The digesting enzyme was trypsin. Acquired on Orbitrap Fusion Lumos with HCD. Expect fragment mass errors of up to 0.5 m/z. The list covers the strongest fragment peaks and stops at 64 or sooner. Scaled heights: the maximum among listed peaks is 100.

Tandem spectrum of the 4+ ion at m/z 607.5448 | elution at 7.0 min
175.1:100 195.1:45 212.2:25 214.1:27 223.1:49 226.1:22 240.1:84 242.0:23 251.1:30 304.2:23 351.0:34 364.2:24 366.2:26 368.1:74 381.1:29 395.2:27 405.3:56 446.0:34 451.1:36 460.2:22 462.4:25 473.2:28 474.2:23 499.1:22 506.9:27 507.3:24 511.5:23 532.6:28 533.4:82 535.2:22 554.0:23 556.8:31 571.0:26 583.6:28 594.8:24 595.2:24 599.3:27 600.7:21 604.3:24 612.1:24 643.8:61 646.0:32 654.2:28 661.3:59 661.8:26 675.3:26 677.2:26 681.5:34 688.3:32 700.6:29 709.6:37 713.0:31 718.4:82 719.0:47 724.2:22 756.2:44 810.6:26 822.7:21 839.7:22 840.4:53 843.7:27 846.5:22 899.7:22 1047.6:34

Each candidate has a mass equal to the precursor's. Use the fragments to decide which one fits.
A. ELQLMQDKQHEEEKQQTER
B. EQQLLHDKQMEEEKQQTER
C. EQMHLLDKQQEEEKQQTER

The answer is B.

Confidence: 99%
Peak labels: y1 at 175.1; y2 at 304.2; y6^2 at 395.2; y3 at 405.3; b4 at 499.1; y4 at 533.4; y15^3 at 643.8; y5 at 661.3; y16^3 at 681.5; y11^2 at 718.4; y17^3 at 724.2; b7-H2O at 846.5; y8 at 1047.6